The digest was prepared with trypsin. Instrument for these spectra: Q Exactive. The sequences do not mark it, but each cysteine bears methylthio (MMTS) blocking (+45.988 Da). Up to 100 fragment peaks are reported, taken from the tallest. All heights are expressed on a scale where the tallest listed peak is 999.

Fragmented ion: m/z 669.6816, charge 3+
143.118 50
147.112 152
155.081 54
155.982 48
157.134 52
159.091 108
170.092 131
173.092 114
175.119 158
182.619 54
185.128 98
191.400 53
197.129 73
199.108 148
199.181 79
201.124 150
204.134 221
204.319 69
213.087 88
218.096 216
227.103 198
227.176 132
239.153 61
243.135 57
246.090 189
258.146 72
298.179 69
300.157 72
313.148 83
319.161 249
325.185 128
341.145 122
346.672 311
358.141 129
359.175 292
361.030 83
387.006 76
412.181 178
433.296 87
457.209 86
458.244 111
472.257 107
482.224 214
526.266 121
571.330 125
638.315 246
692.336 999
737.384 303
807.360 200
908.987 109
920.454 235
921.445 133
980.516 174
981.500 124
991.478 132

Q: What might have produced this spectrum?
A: NMIIVPEMVGSVVGVYN(deam)GK, confident, 99%

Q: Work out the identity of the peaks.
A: y1 at 147.112 | y2 at 204.134 | a2 at 218.096 | b2 at 246.090 | y3 at 319.161 | int. PEM at 358.141 | b3 at 359.175 | int. VPEM at 457.209 | b4 at 472.257 | y4 at 482.224 | b5 at 571.330 | y6 at 638.315 | y7 at 737.384

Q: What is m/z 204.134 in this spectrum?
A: Identity of m/z 204.134: y2 - the last 2 residues (GK), charge 1+.